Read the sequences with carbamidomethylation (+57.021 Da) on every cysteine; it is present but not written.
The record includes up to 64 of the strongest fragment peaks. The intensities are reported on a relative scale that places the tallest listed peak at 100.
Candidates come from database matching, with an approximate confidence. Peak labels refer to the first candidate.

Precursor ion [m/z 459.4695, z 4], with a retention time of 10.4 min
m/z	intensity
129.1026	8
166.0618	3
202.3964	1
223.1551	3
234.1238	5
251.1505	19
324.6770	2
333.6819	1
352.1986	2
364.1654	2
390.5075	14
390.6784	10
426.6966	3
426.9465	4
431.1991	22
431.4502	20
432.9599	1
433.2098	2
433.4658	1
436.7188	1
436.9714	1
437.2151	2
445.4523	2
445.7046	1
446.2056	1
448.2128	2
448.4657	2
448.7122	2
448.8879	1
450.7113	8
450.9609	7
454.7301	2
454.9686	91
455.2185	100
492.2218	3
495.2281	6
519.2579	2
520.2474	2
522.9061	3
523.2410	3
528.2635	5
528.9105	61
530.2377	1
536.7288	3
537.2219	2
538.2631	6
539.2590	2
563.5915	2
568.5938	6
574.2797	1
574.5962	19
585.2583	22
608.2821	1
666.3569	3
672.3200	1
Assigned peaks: 129.1026 y1-H2O, 223.1551 a2, 251.1505 b2, 324.6770 b6-H2O++, 333.6819 b6++, 352.1986 b3, 364.1654 y3, 390.5075 y9+++, 390.6784 y6++, 431.1991 y14++++, 431.4502 y14++++ 13C, 433.2098 y10+++, 454.9686 parent-H2O++++, 455.2185 parent-NH3++++, 492.2218 y4, 495.2281 y12+++, 519.2579 b9-H2O++, 520.2474 b5-H2O, 528.2635 b9++, 528.9105 y13+++, 536.7288 y8++, 538.2631 b5, 563.5915 b14+++, 574.5962 y14+++, 585.2583 y9++, 608.2821 b10++, 666.3569 b6, 672.3200 b11++
ID: LHTGEKPYECKQCGK
Chance of being right: 0.99
Chemical formula: C77H123N23O25S2
Theoretical neutral mass: 1833.8502 Da
Precursor mass error: -0.7 ppm
Share of listed intensity explained: 86%
Backbone bonds with an ion: 11 of 14
Residues whose order the peaks leave open: G4-E5, Y8-E9, C13-G14

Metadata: MS/MS fragmentation: HCD. The sample consists of synthetic peptides.